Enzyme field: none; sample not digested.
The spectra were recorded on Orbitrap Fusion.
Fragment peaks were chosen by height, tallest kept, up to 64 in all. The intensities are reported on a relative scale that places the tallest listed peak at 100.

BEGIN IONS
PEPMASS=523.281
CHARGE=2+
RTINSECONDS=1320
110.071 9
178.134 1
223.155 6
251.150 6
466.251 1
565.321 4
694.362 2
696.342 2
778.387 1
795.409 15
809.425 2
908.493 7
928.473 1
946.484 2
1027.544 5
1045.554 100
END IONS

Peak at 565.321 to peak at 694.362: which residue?
The residue matching the gap of 129.041 is glutamate (E), residue mass 129.043.

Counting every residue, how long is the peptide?
It contains 9 residues.

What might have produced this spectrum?
HLTEGPHRV, probability 0.99

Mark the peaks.
y5	565.321
y6	694.362
y7	795.409
y8	908.493
b2	251.150
b8	928.473
y7-NH3	778.387
a2	223.155
prec	1045.554
imm. H	110.071